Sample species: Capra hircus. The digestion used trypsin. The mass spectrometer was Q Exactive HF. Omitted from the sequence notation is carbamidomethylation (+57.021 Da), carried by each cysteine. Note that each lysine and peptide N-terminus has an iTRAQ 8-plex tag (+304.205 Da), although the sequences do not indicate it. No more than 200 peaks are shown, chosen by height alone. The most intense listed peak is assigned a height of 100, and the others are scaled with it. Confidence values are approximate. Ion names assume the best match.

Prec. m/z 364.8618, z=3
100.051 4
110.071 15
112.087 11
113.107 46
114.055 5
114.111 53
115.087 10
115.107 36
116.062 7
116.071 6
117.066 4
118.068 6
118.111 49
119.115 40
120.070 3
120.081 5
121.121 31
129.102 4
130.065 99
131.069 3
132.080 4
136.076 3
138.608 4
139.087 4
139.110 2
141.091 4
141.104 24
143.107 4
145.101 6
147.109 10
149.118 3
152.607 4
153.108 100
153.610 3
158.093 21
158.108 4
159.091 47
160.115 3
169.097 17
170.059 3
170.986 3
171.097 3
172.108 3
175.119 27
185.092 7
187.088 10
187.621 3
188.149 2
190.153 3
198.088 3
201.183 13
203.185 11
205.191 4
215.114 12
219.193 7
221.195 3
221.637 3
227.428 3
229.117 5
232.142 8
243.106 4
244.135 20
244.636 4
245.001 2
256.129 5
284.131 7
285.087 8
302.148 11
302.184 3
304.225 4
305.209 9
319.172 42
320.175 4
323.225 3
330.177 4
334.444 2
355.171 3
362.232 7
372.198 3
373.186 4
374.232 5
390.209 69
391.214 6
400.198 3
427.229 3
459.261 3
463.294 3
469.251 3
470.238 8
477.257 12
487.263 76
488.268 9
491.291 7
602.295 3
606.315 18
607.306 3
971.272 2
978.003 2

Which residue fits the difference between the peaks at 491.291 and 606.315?
The step is 115.024; aspartate (D) has residue mass 115.027 and matches it.

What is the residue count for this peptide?
The peptide has 7 residues.

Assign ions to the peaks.
  175.12 y1 +R
  232.14 y2 +G
  319.17 y3 +S
  390.21 y4 +A
  487.26 y5 +P
  244.14 y5++
  602.30 y6 +D
  491.29 b1 +W
  606.32 b2 +D
  158.09 y1-NH3
  215.11 y2-NH3
  302.15 y3-NH3
  372.20 y4-H2O
  373.19 y4-NH3
  469.25 y5-H2O
  470.24 y5-NH3
  463.29 a1
  141.10 PA-CO internal
  169.10 PA internal
  256.13 PAS internal
  112.09 imm R-NH3
  159.09 imm W
  113.11 tag reporter
  114.11 tag reporter
  115.11 tag reporter
  118.11 tag reporter
  119.12 tag reporter
  121.12 tag reporter
  244.64 y5++ M+1
  320.18 y3 M+1
  391.21 y4 M+1
  488.27 y5 M+1

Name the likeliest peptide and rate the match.
- WDPASGR (confident)

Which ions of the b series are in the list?
b1 and b2.

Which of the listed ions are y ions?
y1, y2, y3, y4, y5 and y6.

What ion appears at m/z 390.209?
Ion y4 is the peak at m/z 390.209: the last 4 residues (ASGR), charge 1+.

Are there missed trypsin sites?
Count: 0.